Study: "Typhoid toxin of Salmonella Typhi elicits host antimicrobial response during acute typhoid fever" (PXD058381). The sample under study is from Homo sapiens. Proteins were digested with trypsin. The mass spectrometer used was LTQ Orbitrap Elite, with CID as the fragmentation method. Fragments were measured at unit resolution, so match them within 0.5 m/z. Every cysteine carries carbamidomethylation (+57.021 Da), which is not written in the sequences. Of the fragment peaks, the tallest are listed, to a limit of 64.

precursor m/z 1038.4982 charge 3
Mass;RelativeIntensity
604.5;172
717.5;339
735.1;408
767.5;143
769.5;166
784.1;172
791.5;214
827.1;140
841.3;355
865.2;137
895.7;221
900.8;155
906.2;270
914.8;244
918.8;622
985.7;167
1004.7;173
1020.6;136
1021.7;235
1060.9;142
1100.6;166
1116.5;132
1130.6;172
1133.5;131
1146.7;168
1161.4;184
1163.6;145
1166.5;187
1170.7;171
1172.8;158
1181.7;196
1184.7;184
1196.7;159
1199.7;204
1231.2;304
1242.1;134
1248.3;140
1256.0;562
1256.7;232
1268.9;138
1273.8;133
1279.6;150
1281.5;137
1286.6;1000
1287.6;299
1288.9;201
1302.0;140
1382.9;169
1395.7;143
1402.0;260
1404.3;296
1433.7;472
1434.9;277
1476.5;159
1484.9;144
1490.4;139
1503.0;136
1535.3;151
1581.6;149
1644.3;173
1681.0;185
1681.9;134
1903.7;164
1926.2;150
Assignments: 604.5 is y5, 767.5 is y6, 1286.6 is y10, 1433.7 is y11, 735.1 is b13^2+, 791.5 is b14^2+, 1681.0 is b15, 841.3 is b15^2+, 914.8 is b16^2+, 1020.6 is b18^2+, 1100.6 is b19^2+, 1256.0 is b21^2+, 1404.3 is b24^2+, 717.5 is y11^2+ or b6-H2O, 1287.6 is y10 isotope, 1434.9 is y11 isotope, 1681.9 is b15 isotope
Candidate: ELLLEHQDAYQAGIVFPDCFYPSICK
Chance of being right: 0.90
Also possible: -
Mods: only the fixed ones
Calculated mass: 3112.4674 Da
Bond coverage: 9 of 25
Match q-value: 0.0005
Order not fixed by the main ion series: E1-G13, P17-D18, P22-I24, C25-K26